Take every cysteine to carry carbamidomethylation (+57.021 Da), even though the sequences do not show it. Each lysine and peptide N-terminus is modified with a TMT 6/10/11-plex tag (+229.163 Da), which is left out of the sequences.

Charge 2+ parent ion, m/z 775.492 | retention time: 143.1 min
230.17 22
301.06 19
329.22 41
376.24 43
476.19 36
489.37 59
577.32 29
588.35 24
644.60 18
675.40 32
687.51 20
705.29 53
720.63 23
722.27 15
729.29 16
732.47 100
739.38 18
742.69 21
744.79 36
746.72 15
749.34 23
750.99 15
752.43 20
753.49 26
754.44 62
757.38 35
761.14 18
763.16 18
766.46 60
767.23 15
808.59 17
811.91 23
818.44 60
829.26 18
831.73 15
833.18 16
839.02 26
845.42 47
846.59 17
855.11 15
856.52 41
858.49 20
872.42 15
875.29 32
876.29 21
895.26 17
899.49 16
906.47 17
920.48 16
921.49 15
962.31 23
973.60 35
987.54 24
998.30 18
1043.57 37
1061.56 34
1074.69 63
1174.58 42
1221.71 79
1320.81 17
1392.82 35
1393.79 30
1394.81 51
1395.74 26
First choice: VFTQLGSVLK, probability 99%
PTMs: only the fixed ones; Share of listed intensity explained: 49%; Cleavages seen: 9 of 9; Protein match: Protein arginine methyltransferase NDUFAF7, mitochondrial (NDUFAF7, Q7L592); Location: 137-146; Taxon: Homo sapiens
Annotation: 732.47 y5, 1221.71 y9, 1074.69 y8, 766.46 prec-H2O^2, 818.44 b5, 489.37 y2, 705.29 b4, 845.42 y6, 376.24 y1, 1174.58 b9, 329.22 b1, 1043.57 b8-H2O, 476.19 b2, 973.60 y7, 1061.56 b8, 675.40 y4, 577.32 b3, 588.35 y3, 858.49 b6-NH3, 301.06 a1, 846.59 y6 isotope

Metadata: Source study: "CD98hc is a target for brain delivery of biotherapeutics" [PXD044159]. The material is from Homo sapiens. Protease: trypsin. Instrument: Orbitrap Fusion, CID. The fragment scans are low resolution (about ±0.5 m/z).